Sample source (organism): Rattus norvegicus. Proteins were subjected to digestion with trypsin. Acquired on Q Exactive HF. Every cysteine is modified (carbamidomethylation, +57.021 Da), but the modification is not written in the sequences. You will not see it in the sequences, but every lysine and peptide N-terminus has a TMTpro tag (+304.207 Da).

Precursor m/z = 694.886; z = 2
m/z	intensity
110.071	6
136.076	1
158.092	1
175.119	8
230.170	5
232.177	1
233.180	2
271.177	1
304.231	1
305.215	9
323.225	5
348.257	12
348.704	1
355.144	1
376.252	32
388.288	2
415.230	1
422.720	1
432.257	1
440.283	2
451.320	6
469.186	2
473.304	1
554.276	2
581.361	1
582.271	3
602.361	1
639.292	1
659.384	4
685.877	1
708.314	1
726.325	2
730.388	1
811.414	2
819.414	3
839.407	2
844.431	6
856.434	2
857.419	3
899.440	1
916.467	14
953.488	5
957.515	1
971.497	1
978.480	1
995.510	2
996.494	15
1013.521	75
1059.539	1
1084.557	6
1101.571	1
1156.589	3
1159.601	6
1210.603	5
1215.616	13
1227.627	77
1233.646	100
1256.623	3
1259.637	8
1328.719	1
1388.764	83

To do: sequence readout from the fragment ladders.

Since the precursor at m/z 694.886 has charge 2+, its neutral mass is 1387.757 Da.

Start at 19.018 (water plus a proton) and follow the y series from the C-terminus:
y1 175.119: +156.101 = R
y ion 432.257: +257.138 = perhaps R + T (order unknown)
y ion 602.361: +170.104 = perhaps A + V, or G + L/I (order unknown)
y ion 659.384: +57.023 = G
y ion 819.414: +160.030 = C(+57.02)
y ion 916.467: +97.053 = P
y ion 1013.521: +97.054 = P
What is left from the last y ion to MH+: 375.24 = A with the terminal +304.21

b series from the N-terminal end, starting value H+ (1.007):
b1 376.252: +375.245 = A with the terminal +304.21
b2 473.304: +97.052 = P
b4 730.388: +257.084 = perhaps C(+57.02) + P, or E + Q (order unknown)
b ion 844.431: +114.043 = a mass that would fit N, or G + G
b ion 957.515: +113.084 = L/I
b ion 1101.571: +144.056 = perhaps G + S (order unknown)
Whole peptide (MH+, less water) minus the last b ion: 269.18 = perhaps L/I + R (order unknown)

Joining the ladders at b 844.431 and y 602.361: 57.02 = G
Joining the ladders at b 1101.571 and y 175.119: 113.08 = L/I

From these steps alone: APPCGGL{144.056}LR. Read L as L or I.

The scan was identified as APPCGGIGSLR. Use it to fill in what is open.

The gap of 144.056 is GS, calculated 144.053.
Its calculated mass is 1387.757 Da, and the precursor gives 1387.757.

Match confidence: 0.99
Assignments: y1 175.119, y4 432.257, y6 602.361, y7 659.384, y8 819.414, y9 916.467, y10 1013.521, b1 376.252, b2 473.304, b4 730.388, b6 844.431, b7 957.515, b9 1101.571, y1-NH3 158.092, y2-NH3 271.177, y4-NH3 415.230, y9-NH3 899.440, y10-H2O 995.510, y10-NH3 996.494, a1 348.257, precursor-H2O^2 685.877, precursor 1388.764, int(PPC) 355.144, int(PPCGG) 469.186, int(PPCGGI) 582.271, tag ion 305.215